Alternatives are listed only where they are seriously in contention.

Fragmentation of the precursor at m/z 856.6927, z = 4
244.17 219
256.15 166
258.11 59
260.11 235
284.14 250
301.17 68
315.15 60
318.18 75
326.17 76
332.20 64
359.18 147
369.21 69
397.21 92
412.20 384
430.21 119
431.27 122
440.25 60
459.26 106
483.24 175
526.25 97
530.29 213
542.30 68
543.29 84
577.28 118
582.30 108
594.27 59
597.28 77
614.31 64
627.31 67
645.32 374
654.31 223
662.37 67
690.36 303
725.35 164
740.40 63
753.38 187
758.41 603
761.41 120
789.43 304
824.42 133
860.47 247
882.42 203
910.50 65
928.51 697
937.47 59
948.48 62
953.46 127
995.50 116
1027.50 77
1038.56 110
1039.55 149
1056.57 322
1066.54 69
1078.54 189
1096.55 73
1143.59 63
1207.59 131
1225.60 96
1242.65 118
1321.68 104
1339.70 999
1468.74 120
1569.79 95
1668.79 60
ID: MQVAFLVAPEGIEQVELTEPWQAVIDAGGTPK
Reliability: high, 99%
Modifications: none | Molecular formula: C155H243N37O48S | Mass error: -0.4 ppm | Share of listed intensity explained: 70% | Bonds covered: 18 of 31 | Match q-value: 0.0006 | Protein match: Cysteine protease YraA (yraA1, A0ABY3YVX8) | Residues: 1-32 | Order not fixed by the main ion series: M1-Q2, P9-G11, I12-L17, A23-V24, D26-A27, G28-T30, P31-K32
Fragment matches: 1339.70: y13 | 928.51: y10 | 758.41: y8 | 412.20: b4-H2O | 645.32: y7 | 1056.57: y11 | 789.43: b7 | 690.36: b6 | 860.47: b8 | 260.11: b2 | 654.31: internal-PEGIEQ | 244.17: y2 | 483.24: internal-PWQA | 1039.55: y11-NH3 | 359.18: b3 | 431.27: internal-VAFL | 1468.74: y14 | 430.21: b4 | 577.28: b5 | 1242.65: y12 | 1038.56: y11-H2O | 582.30: internal-PWQAV | 459.26: y5 | 1321.68: y13-H2O | 526.25: internal-PEGIE | 1569.79: y15 | 397.21: internal-VAPE | 318.18: internal-VAF | 662.37: a6 | 627.31: y7-H2O | 910.50: y10-H2O | 332.20: internal-AFL | 740.40: y8-H2O | 1143.59: b11 | 315.15: internal-WQ | 258.11: internal-EQ

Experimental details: The sample under study is from Streptomyces rimosus subsp. rimosus. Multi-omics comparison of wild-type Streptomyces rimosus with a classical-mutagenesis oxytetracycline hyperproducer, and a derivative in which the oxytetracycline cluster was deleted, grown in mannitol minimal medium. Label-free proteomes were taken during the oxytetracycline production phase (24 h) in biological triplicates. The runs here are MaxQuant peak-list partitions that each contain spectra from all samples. Experimental condition: material: cells. Enzyme used for proteolysis: trypsin. The peptides were measured on Q Exactive HF. Processing: isotope clusters collapsed and converted to charge 1; other peaks left as measured.